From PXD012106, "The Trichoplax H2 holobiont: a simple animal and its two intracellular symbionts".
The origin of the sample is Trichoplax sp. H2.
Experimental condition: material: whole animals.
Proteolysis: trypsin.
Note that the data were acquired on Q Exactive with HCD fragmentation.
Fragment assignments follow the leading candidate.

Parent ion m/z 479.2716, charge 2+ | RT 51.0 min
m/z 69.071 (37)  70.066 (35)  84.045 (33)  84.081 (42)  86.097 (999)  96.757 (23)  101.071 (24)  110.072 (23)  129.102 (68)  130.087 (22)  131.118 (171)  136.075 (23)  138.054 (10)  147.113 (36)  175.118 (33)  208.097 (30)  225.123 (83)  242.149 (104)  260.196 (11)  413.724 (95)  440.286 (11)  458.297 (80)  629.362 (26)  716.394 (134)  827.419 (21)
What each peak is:
70.066 → Imm-P
84.045 → Imm-Q-NH3
84.081 → Imm-K-NH3
86.097 → Imm-L/I
101.071 → Imm-Q
129.102 → y_1-H2O
130.087 → y_1-NH3
147.113 → y_1
225.123 → b_2-NH3
242.149 → b_2
260.196 → y_2
413.724 → y_8-H2O++
440.286 → y_4-H2O
458.297 → y_4
629.362 → y_6
716.394 → y_7
827.419 → y_8-NH3
Best candidate: IQSGNPTLK (0.99)
Monoisotopic mass: 956.5291 Da; Bond coverage: 5 of 8; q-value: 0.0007; Order taken from the database: I1-Q2, G4-N5, P6-T7